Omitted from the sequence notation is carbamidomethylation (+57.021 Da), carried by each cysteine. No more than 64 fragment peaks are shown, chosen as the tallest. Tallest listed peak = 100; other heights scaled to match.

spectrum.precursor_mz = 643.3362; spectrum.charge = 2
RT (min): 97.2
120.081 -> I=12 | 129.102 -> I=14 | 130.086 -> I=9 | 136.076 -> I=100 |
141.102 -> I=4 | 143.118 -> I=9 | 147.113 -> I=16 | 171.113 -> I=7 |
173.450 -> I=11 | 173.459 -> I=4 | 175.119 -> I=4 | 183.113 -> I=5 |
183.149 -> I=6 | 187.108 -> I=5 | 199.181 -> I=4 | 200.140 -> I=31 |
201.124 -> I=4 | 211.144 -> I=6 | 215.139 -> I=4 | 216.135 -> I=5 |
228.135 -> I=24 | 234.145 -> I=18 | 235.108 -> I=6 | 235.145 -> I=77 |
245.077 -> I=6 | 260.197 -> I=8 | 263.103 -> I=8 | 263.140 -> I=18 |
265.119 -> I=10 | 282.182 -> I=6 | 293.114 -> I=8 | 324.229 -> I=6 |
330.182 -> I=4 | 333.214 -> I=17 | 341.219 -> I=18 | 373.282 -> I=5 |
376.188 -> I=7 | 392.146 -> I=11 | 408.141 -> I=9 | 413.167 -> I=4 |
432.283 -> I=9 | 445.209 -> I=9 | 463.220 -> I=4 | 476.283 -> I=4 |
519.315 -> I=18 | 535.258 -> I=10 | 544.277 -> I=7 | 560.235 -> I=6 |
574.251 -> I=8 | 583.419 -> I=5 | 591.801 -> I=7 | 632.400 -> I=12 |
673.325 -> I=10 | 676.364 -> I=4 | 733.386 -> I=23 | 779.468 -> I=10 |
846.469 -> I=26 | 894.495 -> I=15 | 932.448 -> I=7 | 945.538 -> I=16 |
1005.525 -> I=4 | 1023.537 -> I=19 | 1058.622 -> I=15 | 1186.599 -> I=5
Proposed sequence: VYEDFLSVVSK, 99%
Precursor error: -1.8 ppm
Backbone bonds with an ion: 10 of 10
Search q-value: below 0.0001
Protein match: Signal peptide peptidase SppA, 67K type (sppA, D5REW1)
Taxon: Fusobacterium nucleatum
Measured neutral mass: 1284.658 Da
Order taken from the database: none
Annotated peaks: 120.081 [immonium F]; 129.102 [y(1)-H2O]; 130.086 [y(1)-NH3]; 136.076 [immonium Y]; 147.113 [y(1)]; 183.113 [int(LS-H2O)]; 187.108 [int(SV)]; 201.124 [int(LS)]; 216.135 [y(2)-H2O]; 234.145 [y(2)]; 235.108 [int(DF-CO)]; 235.145 [a(2)]; 245.077 [int(ED)]; 263.103 [int(DF)]; 263.140 [b(2)]; 265.119 [int(YE-CO)]; 293.114 [int(YE)]; 333.214 [y(3)]; 376.188 [int(DFL)]; 392.146 [int(EDF)]; 408.141 [int(YED)]; 432.283 [y(4)]; 463.220 [int(DFLS)]; 519.315 [y(5)]; 632.400 [y(6)]; 779.468 [y(7)]; 894.495 [y(8)]; 1005.525 [y(9)-H2O]; 1023.537 [y(9)]; 1186.599 [y(10)]
Further peaks fit a co-eluting peptide: NILVIGAETLSR [z=2] - 175.119 [y(1)]; 228.135 [b(2)]; 341.219 [b(3)]; 476.283 [y(4)]; 676.364 [y(6)]; 733.386 [y(7)]; 846.469 [y(8)]; 945.538 [y(9)]; 1058.622 [y(10)]

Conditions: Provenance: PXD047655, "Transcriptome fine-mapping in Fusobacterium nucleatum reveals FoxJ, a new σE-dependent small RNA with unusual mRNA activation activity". Species sampled: Fusobacterium nucleatum subsp. nucleatum ATCC 23726. The study maps transcript 5' and 3' ends in Fusobacterium nucleatum and characterises FoxJ, a sigma E-dependent small RNA. Proteomics compared cells overexpressing FoxJ from a plasmid with empty-plasmid controls, by analysis of an excised SDS gel band and by label-free total proteome analysis. Proteins were subjected to digestion with trypsin. The instrument in this experiment was Orbitrap Fusion; ions were fragmented by HCD.